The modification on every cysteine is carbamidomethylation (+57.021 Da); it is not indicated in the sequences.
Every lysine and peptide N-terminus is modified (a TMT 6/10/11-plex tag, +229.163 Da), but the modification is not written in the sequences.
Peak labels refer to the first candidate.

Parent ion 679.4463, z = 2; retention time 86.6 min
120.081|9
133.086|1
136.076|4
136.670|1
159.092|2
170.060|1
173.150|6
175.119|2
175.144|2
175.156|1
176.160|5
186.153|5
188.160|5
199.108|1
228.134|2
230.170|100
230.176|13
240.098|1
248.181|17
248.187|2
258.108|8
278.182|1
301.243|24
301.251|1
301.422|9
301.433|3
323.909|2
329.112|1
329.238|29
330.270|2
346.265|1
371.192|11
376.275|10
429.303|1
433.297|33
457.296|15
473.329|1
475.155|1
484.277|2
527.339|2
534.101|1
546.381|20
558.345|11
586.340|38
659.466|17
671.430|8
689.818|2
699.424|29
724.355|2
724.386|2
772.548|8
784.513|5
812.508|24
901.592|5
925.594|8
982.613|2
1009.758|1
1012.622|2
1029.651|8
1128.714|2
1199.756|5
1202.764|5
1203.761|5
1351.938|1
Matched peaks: 376.275 [y1 +K], 433.297 [y2 +G], 546.381 [y3 +L], 659.466 [y4 +L], 772.548 [y5 +L], 901.592 [y6 +E], 1029.651 [y7 +Q], 329.238 [b1 +V], 457.296 [b2 +Q], 586.340 [b3 +E], 699.424 [b4 +L], 812.508 [b5 +L], 925.594 [b6 +L], 982.613 [b7 +G], 1012.622 [y7-NH3], 301.243 [a1], 429.303 [a2], 558.345 [a3], 671.430 [a4], 784.513 [a5], 240.098 [int QE-H2O], 258.108 [int QE], 371.192 [int QEL], 484.277 [int QELL], 230.170 [cleaved tag]
Interpretation: VQELLLGK, probability 99%
PTMs: only the fixed ones
Error: +2.5 ppm
Protein: RING finger protein 112 (Rnf112, Q96DY5)
Position in protein: 367-374
Observed mass: 1356.878 Da
Order not shown by the fragments: none

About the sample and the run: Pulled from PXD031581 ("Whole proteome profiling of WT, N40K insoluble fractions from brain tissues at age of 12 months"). The sample was sourced from Mus musculus. Sample conditions: run type: fraction series; material: hippocampus; time: 12 months of age; extract: RIPA-insoluble fraction (8 M urea, 2% SDS); tmt mix: wild type and N40K transgenic; fraction: 29. Proteolytic enzyme: trypsin. Mass spectrometer Q Exactive HF, fragmentation HCD.